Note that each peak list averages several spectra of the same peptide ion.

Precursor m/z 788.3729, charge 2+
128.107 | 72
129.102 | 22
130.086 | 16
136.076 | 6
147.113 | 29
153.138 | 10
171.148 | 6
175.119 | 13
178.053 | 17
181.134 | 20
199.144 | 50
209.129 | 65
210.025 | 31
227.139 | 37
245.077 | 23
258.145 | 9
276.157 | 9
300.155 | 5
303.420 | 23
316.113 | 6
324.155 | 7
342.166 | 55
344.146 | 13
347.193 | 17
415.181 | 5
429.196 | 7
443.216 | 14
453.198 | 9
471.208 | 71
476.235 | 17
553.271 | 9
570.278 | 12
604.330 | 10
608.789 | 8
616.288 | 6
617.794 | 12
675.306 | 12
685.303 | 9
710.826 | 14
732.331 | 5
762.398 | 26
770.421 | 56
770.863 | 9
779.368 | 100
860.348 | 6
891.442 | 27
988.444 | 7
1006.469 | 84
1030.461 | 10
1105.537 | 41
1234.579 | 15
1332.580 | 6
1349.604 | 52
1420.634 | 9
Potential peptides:
#1 (ac)-LADEVDESAKEAEK (0.99)
Chemical formula: C65H106N16O29 | Theoretical neutral mass: 1574.7312 Da | Share of listed intensity explained: 81% | Bond coverage: 12 of 13 | Protein match: Chaperone protein HtpG (htpG, P0A6Z3) | Protein positions: 493-506 | Protein's organism: Escherichia coli | Order not shown by the fragments: S8-A9
Assignments:
128.107	a1
129.102	y1-H2O
130.086	y1-NH3
147.113	y1
199.144	a2
209.129	b2-H2O
227.139	b2
245.077	int(DE)
258.145	y2-H2O
276.157	y2
316.113	int(ADE)
324.155	b3-H2O
342.166	b3
344.146	int(DEV)
347.193	y3
415.181	int(ADEV)
443.216	a4
453.198	b4-H2O
471.208	b4
476.235	y4
553.271	y10^2
570.278	b5
604.330	y5
608.789	y11-H2O^2
617.794	y11^2
675.306	y12^2
685.303	b6
710.826	y13^2
762.398	y7
779.368	precursor-H2O^2
891.442	y8
1006.469	y9
1105.537	y10
1234.579	y11
1332.580	y12-NH3
1349.604	y12
1420.634	y13

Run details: The analysed material came from Escherichia coli. Fragment ions were generated by HCD.